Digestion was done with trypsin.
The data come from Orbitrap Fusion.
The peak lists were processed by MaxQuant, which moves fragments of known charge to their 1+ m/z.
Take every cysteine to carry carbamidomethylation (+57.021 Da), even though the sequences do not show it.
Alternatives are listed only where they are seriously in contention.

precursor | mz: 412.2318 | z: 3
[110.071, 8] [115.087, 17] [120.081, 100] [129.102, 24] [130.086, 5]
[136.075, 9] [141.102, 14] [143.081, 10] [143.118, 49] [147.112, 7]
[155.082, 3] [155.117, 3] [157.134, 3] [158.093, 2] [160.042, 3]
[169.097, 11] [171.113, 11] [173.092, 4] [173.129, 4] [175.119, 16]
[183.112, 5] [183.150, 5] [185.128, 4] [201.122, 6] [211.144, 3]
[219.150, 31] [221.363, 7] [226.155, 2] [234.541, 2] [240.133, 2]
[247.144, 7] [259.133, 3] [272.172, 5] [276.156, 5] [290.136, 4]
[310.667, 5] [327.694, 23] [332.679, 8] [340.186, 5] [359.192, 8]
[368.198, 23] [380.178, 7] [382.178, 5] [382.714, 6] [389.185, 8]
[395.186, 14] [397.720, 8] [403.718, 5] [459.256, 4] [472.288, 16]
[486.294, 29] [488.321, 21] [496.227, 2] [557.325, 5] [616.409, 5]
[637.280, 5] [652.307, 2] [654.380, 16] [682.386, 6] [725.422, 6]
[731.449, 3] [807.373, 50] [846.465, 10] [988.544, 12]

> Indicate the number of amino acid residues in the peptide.
A total of 11 residues.

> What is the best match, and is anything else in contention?
FVAADDKTVLR 0.99

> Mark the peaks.
175.119: y1 | 488.321: y4 | 616.409: y5 | 731.449: y6 | 846.465: y7 | 459.256: y8²⁺ | 988.544: y9 | 247.144: b2 | 158.093: y1-NH3 | 219.150: a2 | 120.081: immonium F

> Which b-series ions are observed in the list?
b2.

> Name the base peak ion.
What appears at m/z 120.081 is immonium F, namely the immonium ion of phenylalanine.

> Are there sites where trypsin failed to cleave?
Cleavage was missed after K7, for a total of 1.

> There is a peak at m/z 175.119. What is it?
That's y1 at m/z 175.119, in other words the last residue (R), charge 1+.